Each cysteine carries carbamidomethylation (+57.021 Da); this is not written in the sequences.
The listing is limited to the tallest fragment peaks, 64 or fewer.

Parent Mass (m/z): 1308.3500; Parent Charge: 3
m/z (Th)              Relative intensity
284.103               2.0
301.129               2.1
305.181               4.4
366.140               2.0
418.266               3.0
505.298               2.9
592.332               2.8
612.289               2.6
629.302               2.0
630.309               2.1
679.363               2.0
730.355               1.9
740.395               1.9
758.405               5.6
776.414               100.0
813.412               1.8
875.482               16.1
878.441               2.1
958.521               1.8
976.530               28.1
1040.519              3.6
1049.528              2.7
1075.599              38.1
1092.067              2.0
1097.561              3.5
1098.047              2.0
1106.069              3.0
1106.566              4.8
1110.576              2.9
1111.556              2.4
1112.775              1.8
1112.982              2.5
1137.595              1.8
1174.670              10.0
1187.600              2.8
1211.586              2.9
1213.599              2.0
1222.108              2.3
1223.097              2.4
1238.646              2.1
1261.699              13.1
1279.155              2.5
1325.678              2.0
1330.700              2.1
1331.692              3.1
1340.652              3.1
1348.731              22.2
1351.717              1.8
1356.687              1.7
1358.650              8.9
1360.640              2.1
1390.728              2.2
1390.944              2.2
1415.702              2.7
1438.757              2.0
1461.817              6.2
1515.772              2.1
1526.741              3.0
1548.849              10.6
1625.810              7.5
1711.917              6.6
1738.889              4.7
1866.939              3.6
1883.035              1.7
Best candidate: WNSGALTSGVHTFPAVLQSSGLYSLSSVVTVPSSSLGTK picked at isotope +1
Estimated probability: 90%
Mods: none
Elemental formula: C175H277N45O57
Source protein: Immunoglobulin heavy constant gamma 4 (IGHG4, P01861)
Organism: Homo sapiens
Measured neutral mass: 3922.028 Da (M+1 peak)
Fragment matches:
776.414  y8
1075.599  y11
976.530  y10
1348.731  y14
875.482  y9
1261.699  y13
1548.849  y16
1174.670  y12
1358.650  b13
1625.810  b16
1711.917  y17
1461.817  y15
758.405  y8-H2O
1106.566  b22²⁺+i
1738.889  b17
305.181  y3
1866.939  b18
1040.519  b21-H2O²⁺
1097.561  b22-NH3²⁺
1340.652  b13-H2O
1526.741  b15
418.266  y4
1106.069  b22²⁺
505.298  y5
1211.586  b12
1187.600  b23²⁺
592.332  y6
1415.702  b28-NH3²⁺
1049.528  b21²⁺
1222.108  b24-H2O²⁺
301.129  b2
630.309  b6+i
1515.772  b30-NH3²⁺
284.103  b2-NH3
679.363  y7
629.302  b6
730.355  b7
813.412  b16²⁺
958.521  y10-H2O

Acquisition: The sample derives from Homo sapiens. Serum autoantibodies from pemphigus patients were affinity-purified on the autoantigen desmoglein, and the bound and unbound antibody fractions were sequenced by mass spectrometry. The aim was to define the clonal diversity and variable gene usage of the serum autoantibody response and compare it with genetic (phage display) data. Some patients were sampled repeatedly over years to follow clonal dynamics. The sample: material: serum antibodies; clinical group: pemphigus; extract: desmoglein affinity-purified (bound) fraction; method: LC-MS/MS, Q Exactive Plus. Fragmented by HCD.